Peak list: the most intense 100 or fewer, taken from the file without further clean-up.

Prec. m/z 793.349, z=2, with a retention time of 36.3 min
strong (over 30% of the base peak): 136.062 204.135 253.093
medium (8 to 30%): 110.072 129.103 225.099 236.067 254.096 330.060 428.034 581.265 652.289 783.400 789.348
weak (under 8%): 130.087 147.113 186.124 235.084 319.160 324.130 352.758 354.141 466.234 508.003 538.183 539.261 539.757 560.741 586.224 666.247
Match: DHTSDQLHADFDGK (secure)
PTMs: none | Elemental formula: C66H96N20O26 | Bond coverage: 9 of 13 | Measured neutral mass: 1584.683 Da | Stretches of unproven order: D1-H2, S4-L7
Peak labels:
immonium H 110.072
y1-H2O 129.103
y1-NH3 130.087
y1 147.113
y2-H2O 186.124
y2 204.135
a2 225.099
b2-H2O 235.084
b2 253.093
b2 iso1 254.096
y3 319.160
internal-HAD 324.130
b3 354.141
y4 466.234
b5-H2O 538.183
b10++ 560.741
y5 581.265
y6 652.289
b6-H2O 666.247
y7 789.348

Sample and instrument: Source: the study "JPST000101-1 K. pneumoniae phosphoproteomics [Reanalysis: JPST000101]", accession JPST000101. Sample source (organism): Klebsiella pneumoniae. Experimental condition: extract: phosphopeptide enrichment. Proteolysis: trypsin. Measured on TripleTOF 5600.